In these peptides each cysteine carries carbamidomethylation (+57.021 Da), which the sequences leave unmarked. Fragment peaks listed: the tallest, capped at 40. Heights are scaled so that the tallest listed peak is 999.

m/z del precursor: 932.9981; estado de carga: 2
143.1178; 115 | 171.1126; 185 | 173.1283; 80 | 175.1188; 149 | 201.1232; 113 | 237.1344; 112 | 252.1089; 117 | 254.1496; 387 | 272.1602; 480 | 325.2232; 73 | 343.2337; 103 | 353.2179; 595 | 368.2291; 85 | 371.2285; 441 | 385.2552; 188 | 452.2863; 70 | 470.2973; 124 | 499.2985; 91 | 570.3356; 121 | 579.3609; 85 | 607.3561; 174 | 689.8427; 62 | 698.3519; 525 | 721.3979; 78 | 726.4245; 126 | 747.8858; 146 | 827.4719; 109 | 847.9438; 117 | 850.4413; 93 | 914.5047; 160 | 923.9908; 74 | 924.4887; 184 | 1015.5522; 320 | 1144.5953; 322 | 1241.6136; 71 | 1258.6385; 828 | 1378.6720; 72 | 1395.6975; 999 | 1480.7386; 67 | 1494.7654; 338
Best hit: AVTVVHNETSTGVANPIR
Confidence in the match: almost certain
Calculated mass: 1863.9803 Da
Mass error: +0.7 ppm
Cleavages seen: 14 of 17
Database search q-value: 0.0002
Neutral mass: 1863.982 Da
What each peak is:
143.1178	a2
171.1126	b2
173.1283	internal VT-CO
175.1188	y1
201.1232	internal VT
237.1344	internal VH
252.1089	internal HN
254.1496	b3-H2O
272.1602	b3
343.2337	a4
353.2179	b4-H2O
368.2291	y3-NH3
371.2285	b4
385.2552	y3
452.2863	b5-H2O
470.2973	b5
499.2985	y4
570.3356	y5
579.3609	a6
607.3561	b6
689.8427	y13-NH3^2
698.3519	y13^2
721.3979	b7
726.4245	y7
747.8858	y14^2
827.4719	y8
847.9438	y16^2
850.4413	b8
914.5047	y9
923.9908	prec-H2O^2
924.4887	prec-NH3^2
1015.5522	y10
1144.5953	y11
1241.6136	y12-NH3
1258.6385	y12
1378.6720	y13-NH3
1395.6975	y13
1480.7386	b15
1494.7654	y14

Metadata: Cleaved with trypsin. Instrument: Q Exactive (fragmentation by HCD).